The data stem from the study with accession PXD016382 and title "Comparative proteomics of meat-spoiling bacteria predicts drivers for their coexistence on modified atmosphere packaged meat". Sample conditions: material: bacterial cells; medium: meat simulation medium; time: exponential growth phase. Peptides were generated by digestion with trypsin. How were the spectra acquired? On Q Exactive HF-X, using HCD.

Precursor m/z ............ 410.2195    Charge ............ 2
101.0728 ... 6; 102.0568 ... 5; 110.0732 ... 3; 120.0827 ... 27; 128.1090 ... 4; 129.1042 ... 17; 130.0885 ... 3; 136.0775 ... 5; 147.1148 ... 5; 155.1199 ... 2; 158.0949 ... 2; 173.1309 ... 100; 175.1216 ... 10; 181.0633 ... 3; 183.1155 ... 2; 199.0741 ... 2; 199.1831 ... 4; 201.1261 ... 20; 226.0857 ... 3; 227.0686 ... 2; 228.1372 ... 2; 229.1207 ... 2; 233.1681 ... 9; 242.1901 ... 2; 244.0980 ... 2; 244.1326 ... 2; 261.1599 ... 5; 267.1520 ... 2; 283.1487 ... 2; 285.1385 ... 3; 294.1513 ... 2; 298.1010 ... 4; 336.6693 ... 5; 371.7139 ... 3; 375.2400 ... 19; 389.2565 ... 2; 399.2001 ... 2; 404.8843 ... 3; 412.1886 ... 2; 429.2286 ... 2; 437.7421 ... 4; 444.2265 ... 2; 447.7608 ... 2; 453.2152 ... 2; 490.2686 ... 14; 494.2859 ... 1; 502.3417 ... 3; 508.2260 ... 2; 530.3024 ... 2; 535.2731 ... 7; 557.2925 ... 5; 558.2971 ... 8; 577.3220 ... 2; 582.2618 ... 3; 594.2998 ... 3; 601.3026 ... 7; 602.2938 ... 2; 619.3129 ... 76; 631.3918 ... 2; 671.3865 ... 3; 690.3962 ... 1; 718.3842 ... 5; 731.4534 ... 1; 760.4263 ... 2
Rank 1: TVEDSLR
Posterior probability: 0.99
Next best: none found
PTMs: none | Chemical formula: C33H58N10O14 | Theoretical neutral mass: 818.4134 Da | Cleavages seen: 5 of 6 | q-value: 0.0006
Peak labels:
* 173.1309 = a2
* 619.3129 = y5
* 201.1261 = b2
* 375.2400 = y3
* 490.2686 = y4
* 175.1216 = y1
* 601.3026 = y5-H2O
* 102.0568 = immonium E
* 718.3842 = y6
* 183.1155 = b2-H2O
* 229.1207 = int. VE
* 158.0949 = y1-NH3